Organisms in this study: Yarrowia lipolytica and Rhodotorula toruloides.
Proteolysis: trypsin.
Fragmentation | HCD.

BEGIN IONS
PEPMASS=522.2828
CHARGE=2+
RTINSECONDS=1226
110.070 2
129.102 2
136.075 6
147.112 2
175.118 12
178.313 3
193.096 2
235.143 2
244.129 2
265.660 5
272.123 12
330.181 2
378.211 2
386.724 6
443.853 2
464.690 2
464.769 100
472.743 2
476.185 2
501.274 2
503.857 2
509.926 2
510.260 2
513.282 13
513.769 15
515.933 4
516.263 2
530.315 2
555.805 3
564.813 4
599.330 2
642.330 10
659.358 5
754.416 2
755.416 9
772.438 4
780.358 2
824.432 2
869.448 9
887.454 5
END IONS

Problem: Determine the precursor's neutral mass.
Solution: (m/z − 1.00728) × 2 = 1042.551 Da.

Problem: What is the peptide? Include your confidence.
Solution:
  DGVIEQARR: very high

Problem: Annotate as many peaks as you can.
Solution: 175.118 [y1]; 530.315 [y4]; 265.660 [y4 2+]; 659.358 [y5]; 330.181 [y5 2+]; 772.438 [y6]; 386.724 [y6 2+]; 464.769 [y8 2+]; 272.123 [b3]; 869.448 [b8]; 642.330 [y5-NH3]; 755.416 [y6-NH3]; 378.211 [y6-NH3 2+]; 244.129 [a3]; 513.282 [precursor-H2O 2+]; 513.769 [precursor-NH3 2+]

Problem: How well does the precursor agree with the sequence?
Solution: Taking 522.2833 as the calculated m/z, the error equals -0.9 ppm.

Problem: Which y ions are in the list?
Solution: y1, y4, y5, y6 and y8.

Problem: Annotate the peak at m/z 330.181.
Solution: At m/z 330.181 the ion is y5 2+, which denotes the last 5 residues (EQARR), charge 2+.

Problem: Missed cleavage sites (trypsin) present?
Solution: Yes: after R8 (1 in all).